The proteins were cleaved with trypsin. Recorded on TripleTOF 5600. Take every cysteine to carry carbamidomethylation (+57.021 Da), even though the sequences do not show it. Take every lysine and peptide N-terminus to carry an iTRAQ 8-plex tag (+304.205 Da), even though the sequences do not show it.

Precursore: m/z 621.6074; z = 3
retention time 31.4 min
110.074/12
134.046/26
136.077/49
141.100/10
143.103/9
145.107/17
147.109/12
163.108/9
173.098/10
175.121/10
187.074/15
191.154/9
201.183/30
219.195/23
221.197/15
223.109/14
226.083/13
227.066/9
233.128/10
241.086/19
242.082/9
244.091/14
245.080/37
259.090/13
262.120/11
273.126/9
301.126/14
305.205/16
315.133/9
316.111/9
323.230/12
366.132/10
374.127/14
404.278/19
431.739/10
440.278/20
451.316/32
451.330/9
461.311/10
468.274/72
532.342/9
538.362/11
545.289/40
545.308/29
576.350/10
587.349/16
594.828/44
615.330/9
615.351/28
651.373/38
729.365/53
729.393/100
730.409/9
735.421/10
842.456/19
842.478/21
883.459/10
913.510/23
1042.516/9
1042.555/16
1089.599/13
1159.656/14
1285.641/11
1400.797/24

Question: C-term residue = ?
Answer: Aspartate (D)

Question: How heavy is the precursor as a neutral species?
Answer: Neutral mass = 3 × (m/z − 1.00728) = 1861.800 Da.

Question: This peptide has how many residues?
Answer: Length: 13 residues.

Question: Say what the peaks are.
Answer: 729.393 = b3, 468.274 = b1, 136.077 = imm Y, 245.080 = y2-H2O, 615.351 = b2, 134.046 = y1, 913.510 = b5, 842.478 = b4, 440.278 = a1, 1042.555 = b6, 587.349 = a2, 374.127 = y3-H2O, 1285.641 = b8, 315.133 = AEN internal

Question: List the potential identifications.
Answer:
- YFNIAENEGEEED - 99%

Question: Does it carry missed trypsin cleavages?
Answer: Missed sites: 0.

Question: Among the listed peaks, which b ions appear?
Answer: b1, b2, b3, b4, b5, b6 and b8.